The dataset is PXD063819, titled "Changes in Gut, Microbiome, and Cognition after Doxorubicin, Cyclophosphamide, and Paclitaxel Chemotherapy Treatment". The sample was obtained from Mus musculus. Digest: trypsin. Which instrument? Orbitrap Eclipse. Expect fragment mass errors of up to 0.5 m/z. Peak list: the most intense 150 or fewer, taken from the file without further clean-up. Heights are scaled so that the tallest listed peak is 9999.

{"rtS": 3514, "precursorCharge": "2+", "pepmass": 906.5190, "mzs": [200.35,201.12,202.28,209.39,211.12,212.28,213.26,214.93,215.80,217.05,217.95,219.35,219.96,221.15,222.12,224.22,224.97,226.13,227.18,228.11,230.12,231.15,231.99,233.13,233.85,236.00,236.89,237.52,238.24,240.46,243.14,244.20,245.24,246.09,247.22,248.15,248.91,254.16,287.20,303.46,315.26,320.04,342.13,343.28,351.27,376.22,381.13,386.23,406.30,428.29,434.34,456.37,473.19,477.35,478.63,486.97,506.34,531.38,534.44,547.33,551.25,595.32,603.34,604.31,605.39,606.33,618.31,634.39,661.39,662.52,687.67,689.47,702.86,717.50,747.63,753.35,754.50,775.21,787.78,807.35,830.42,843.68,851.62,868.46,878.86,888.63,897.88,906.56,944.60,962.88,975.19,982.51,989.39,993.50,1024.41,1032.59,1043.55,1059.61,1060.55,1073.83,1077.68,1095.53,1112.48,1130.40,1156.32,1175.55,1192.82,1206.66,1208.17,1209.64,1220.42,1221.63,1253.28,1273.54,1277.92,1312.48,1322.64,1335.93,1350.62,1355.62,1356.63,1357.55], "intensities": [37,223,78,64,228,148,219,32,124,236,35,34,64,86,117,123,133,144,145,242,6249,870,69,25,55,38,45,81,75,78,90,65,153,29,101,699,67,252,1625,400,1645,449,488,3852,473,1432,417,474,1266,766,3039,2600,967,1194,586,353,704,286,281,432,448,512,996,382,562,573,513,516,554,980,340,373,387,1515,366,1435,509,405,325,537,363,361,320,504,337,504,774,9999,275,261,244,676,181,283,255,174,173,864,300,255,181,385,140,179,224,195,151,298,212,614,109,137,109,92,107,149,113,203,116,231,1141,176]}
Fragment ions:
| m/z | ion |
|---|---|
| 376.22 | y1 |
| 477.35 | y2 |
| 606.33 | y3 |
| 753.35 | y4 |
| 868.46 | y5 |
| 982.51 | y6 |
| 1095.53 | y7 |
| 1209.64 | y8 |
| 605.39 | y8++ |
| 1356.63 | y9 |
| 343.28 | b1 |
| 456.37 | b2 |
| 603.34 | b3 |
| 717.50 | b4 |
| 944.60 | b6 |
| 1059.61 | b7 |
| 1206.66 | b8 |
| 315.26 | a1 |
| 428.29 | a2 |
| 689.47 | a4 |
| 604.31 | b3 13C |
| 754.50 | y4 13C |
| 1060.55 | b7 13C |
| 1357.55 | y9 13C |
Likeliest peptide: [+229.1629]-IIFNLNDFETK[+229.1629]
Reliability: very high
PTMs: a TMT 6/10/11-plex tag on the N-terminus and a TMT 6/10/11-plex tag on K11
Molecular formula: C79[13C]8H136N16[15N]2O23
Mass error: -0.0 ppm
Matched intensity: 33%
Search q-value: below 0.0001
Protein match: Integrin alpha-2 (Itga2, Q62469)
Stretches of unproven order: none